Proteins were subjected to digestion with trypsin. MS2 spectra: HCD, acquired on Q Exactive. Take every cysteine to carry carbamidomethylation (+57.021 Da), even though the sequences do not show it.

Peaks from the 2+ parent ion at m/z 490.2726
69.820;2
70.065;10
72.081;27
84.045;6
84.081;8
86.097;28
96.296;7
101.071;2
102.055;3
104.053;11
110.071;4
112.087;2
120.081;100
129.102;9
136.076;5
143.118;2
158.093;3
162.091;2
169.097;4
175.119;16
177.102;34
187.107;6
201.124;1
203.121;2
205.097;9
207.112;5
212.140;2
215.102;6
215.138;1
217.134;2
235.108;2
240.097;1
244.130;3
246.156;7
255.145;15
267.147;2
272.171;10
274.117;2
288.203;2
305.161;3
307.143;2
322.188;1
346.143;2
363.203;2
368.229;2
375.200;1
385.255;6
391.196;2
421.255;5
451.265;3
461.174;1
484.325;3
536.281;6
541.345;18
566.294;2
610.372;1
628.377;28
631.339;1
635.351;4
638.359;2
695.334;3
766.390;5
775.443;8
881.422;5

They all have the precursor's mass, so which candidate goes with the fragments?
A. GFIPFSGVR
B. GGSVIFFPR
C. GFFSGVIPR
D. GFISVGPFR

The peptide is GFFSGVIPR (C). How many b and y ions match? 3 for A, 2 for B, 8 for C and 4 for D.

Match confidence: 99%
Peak labels: [(70.065, "Imm-P"), (72.081, "Imm-V"), (86.097, "Imm-L/I"), (112.087, "Imm-R-17"), (120.081, "Imm-F"), (158.093, "y1-17"), (175.119, "y1"), (177.102, "a2"), (205.097, "b2"), (207.112, "internal FS-28"), (235.108, "internal FS"), (244.130, "internal SGV"), (255.145, "y2-17"), (272.171, "y2"), (368.229, "y3-17"), (385.255, "y3"), (391.196, "internal FSGV"), (484.325, "y4"), (541.345, "y5"), (610.372, "y6-18"), (628.377, "y6"), (775.443, "y7")]